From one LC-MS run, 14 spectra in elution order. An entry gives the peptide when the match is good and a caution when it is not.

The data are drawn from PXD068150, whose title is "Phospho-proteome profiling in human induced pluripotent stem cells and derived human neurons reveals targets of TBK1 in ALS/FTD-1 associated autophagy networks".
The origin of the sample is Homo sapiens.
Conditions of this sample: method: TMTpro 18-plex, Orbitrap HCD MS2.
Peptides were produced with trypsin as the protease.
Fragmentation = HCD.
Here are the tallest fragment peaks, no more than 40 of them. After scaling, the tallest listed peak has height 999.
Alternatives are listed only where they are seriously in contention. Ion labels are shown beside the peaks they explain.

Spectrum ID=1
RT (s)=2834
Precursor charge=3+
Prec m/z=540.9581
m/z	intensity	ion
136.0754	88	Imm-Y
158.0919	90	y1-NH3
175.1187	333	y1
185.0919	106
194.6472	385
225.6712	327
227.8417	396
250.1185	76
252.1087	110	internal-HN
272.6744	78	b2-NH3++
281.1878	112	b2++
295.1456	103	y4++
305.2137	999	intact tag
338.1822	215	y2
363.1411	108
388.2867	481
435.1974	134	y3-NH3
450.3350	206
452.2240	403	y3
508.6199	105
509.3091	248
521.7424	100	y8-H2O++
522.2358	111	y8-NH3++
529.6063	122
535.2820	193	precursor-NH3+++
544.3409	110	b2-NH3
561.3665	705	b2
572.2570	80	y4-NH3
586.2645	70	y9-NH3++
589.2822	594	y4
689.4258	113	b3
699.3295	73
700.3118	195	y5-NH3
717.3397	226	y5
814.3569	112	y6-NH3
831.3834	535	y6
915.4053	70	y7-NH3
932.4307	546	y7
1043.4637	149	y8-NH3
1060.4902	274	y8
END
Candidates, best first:
- (tmtpro)-KQQTNQHNYR | good
- K(tmtpro)QQTNQHNYR | speculative
Too few site-determining ions to place the modification firmly.

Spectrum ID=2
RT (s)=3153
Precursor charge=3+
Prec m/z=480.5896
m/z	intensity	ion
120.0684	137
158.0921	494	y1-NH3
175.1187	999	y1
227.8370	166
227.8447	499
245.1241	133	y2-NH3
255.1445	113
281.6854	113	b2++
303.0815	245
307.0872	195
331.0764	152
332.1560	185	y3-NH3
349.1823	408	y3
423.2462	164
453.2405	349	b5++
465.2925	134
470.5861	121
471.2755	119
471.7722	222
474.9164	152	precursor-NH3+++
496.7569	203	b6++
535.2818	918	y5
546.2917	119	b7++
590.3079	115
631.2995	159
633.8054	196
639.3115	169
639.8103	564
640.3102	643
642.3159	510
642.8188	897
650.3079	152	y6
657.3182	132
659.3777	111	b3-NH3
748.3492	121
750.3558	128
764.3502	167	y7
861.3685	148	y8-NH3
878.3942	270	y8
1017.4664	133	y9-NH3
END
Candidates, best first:
- (tmtpro)-TRNNN(deam)SVSSR | firm

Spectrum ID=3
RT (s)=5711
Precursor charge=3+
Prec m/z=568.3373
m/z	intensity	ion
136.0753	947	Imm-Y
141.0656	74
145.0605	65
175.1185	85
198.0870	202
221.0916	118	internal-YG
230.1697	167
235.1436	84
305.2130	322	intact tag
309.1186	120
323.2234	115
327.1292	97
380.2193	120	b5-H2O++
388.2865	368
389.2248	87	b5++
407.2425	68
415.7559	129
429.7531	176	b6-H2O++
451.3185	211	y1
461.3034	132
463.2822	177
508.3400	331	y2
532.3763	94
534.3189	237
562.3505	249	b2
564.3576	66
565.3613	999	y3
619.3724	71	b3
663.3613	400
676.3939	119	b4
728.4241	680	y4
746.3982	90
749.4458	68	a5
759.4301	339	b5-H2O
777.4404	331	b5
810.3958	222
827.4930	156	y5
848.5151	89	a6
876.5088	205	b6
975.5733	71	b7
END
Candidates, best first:
- K(tmtpro)EGGTVVYGGK(tmtpro) | good

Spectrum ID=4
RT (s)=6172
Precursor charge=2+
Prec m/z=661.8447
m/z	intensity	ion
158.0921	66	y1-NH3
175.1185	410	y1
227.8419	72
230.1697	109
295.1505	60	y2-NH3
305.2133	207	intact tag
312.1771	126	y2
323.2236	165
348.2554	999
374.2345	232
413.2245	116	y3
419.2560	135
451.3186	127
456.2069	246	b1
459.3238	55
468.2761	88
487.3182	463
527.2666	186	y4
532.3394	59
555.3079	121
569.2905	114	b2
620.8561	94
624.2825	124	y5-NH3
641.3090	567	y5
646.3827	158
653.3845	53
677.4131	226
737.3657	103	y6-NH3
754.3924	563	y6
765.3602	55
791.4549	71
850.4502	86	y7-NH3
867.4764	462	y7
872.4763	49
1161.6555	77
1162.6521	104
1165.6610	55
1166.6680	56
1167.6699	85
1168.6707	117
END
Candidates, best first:
- (tmtpro)-C(triox)IINNTHR | good

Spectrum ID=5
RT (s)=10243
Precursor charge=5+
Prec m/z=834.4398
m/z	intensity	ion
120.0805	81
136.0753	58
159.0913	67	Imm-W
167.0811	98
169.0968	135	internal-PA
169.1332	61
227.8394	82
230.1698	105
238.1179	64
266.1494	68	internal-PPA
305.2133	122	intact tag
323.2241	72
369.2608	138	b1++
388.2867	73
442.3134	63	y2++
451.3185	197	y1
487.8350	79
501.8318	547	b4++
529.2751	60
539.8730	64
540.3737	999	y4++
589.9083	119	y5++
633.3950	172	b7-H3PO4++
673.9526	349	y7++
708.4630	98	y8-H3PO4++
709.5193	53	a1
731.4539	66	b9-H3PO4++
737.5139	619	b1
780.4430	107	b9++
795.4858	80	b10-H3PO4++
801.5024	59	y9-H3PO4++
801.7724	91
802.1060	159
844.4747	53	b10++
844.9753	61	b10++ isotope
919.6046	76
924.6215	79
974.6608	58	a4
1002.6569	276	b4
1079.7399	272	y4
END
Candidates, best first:
- (tmtpro)-K(tmtpro)PPAPPS(ph)PVQSQS(ph)PSTNWS(ph)PAVPVK(tmtpro)K(tmtpro) | tentative
- (tmtpro)-K(tmtpro)PPAPPS(ph)PVQSQSPS(ph)TNWS(ph)PAVPVK(tmtpro)K(tmtpro) | speculative
- (tmtpro)-K(tmtpro)PPAPPS(ph)PVQS(ph)QSPSTNWS(ph)PAVPVK(tmtpro)K(tmtpro) | speculative
- (tmtpro)-K(tmtpro)PPAPPS(ph)PVQSQSPST(ph)NWS(ph)PAVPVK(tmtpro)K(tmtpro) | speculative
Too few site-determining ions to place the modification firmly.

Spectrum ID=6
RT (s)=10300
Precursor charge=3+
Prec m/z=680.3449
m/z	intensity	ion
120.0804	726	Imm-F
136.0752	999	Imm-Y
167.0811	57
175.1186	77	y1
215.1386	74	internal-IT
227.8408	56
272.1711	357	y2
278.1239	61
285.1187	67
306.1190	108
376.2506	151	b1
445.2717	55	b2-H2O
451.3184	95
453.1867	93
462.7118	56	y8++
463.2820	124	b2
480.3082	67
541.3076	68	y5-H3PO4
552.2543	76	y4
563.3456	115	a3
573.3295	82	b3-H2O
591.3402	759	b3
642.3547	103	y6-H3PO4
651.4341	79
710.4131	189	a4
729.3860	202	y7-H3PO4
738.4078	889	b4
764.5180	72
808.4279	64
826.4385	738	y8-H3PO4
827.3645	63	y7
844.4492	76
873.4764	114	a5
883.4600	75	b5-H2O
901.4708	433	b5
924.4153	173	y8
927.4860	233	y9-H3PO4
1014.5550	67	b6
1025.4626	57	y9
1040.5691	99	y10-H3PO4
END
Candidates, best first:
- (tmtpro)-ASQFYITPSTSLS(ph)PR | good

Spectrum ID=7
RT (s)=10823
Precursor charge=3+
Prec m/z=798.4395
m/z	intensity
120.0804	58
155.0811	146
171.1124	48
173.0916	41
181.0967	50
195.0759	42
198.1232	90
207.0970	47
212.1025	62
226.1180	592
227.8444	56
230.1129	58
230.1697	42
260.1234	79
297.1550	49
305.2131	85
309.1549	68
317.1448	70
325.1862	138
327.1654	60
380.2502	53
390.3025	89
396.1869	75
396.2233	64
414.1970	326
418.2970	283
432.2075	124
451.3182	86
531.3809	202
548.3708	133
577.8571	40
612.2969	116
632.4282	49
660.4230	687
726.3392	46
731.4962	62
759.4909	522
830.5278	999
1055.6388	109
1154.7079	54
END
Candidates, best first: unknown

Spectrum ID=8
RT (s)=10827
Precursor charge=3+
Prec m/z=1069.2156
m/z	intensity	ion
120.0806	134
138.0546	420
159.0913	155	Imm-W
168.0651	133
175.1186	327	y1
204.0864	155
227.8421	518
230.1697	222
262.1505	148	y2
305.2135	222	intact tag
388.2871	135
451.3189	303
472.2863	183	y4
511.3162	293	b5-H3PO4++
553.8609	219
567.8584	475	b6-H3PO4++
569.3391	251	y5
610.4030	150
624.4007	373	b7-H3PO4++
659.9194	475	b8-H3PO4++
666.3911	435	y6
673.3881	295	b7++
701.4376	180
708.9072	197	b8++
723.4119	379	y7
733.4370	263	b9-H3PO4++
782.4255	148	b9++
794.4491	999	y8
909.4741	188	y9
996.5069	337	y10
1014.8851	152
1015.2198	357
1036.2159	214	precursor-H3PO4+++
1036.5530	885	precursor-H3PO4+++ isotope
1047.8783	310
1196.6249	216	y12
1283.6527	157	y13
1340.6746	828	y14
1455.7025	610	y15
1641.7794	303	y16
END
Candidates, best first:
- (tmtpro)-K(tmtpro)ASGS(ph)LLAM(ox)WN(deam)GSSLSDAGPPPISR with an M+1 precursor | good

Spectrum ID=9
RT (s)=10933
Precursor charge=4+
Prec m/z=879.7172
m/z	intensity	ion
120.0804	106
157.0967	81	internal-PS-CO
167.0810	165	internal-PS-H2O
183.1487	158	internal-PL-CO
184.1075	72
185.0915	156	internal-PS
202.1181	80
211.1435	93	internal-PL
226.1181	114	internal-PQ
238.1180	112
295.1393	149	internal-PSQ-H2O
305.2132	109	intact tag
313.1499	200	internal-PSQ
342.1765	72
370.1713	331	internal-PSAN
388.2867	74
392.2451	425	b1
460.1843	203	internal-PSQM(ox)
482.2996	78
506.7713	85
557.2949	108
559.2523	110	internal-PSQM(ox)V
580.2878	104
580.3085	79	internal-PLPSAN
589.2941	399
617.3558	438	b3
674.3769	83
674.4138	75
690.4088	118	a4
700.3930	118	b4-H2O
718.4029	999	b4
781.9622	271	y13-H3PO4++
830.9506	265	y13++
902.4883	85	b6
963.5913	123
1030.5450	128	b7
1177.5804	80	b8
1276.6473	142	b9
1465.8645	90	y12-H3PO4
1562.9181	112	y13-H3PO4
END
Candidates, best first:
- (tmtpro)-SPQTPSQM(ox)VPLPSANPPGPLK(tmtpro)S(ph)PQVLGS | good

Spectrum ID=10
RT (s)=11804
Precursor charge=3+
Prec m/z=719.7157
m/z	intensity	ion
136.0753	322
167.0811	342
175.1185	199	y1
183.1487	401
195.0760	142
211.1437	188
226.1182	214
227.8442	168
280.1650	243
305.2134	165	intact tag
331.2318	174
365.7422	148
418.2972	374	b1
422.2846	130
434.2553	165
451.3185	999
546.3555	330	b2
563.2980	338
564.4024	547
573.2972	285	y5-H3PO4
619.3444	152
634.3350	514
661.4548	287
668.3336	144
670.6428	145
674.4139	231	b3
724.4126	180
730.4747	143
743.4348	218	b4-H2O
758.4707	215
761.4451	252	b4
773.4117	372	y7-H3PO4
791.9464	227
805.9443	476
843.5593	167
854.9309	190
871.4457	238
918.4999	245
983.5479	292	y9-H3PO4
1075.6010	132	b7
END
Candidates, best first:
- (tmtpro)-IQQSLSNPLSIS(ph)LTDR with an M+1 precursor | tentative
- (tmtpro)-IQQSLSNPLSISLT(ph)DR with an M+1 precursor | speculative
- (tmtpro)-IQQSLSNPLS(ph)ISLTDR with an M+1 precursor | speculative
Too few site-determining ions to place the modification firmly.

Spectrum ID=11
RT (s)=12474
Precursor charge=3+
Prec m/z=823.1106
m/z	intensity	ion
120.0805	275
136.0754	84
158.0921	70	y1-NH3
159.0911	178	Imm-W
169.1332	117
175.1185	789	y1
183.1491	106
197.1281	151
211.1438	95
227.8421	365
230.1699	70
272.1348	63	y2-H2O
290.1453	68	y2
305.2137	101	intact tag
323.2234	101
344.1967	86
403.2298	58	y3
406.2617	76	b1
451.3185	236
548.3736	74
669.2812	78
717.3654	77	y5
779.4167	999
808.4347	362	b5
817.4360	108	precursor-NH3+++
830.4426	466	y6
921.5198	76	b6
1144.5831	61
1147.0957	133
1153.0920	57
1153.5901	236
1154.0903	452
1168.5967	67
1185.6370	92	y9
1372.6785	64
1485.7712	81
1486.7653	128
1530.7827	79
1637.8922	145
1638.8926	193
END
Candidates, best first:
- (tmtpro)-TSTVDLPIENQLLWQIDR, carrying a sodium ion in place of a proton (+21.982 Da) at an undetermined site | good

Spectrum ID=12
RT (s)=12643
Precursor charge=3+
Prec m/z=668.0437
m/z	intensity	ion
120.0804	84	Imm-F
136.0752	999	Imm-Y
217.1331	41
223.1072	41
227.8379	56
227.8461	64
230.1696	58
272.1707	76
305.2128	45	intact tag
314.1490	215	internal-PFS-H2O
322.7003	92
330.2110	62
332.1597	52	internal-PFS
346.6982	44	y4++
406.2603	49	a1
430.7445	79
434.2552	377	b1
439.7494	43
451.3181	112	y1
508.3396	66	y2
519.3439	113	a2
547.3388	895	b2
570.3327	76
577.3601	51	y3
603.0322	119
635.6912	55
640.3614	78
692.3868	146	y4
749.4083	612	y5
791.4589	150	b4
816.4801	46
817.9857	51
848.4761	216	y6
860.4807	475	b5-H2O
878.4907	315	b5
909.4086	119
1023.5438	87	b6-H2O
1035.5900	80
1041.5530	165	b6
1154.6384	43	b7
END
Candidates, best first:
- (tmtpro)-EIPFSYLVGDS(-h2o)GK(tmtpro) | good

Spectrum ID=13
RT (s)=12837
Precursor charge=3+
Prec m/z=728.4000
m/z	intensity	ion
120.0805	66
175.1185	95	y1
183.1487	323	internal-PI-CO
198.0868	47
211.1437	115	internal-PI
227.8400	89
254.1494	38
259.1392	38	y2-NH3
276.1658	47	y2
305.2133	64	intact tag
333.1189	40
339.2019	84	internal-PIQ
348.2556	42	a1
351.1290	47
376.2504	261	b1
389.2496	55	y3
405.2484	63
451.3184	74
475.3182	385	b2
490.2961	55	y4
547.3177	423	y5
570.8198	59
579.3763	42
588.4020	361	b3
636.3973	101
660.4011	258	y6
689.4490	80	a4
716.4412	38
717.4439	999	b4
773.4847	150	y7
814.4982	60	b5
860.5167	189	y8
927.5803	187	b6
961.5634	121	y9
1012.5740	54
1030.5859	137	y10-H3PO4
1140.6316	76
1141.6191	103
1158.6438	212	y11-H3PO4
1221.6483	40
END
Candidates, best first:
- (tmtpro)-AVLEPIQS(ph)TSLIGTLTR | good

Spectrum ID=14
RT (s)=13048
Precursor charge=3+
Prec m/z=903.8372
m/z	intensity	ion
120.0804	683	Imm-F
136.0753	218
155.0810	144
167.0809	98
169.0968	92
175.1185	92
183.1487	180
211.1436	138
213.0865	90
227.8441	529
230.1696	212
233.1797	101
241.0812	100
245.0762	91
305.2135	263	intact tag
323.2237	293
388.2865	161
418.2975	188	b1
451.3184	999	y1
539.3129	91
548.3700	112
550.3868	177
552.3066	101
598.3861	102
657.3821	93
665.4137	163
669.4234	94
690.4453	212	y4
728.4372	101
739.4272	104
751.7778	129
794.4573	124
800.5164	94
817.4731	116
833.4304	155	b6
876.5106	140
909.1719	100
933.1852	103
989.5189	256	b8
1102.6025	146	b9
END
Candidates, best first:
- (tmtpro)-LAGGN(deam)DVGIFVAGVLEDSPAAK(tmtpro) | fair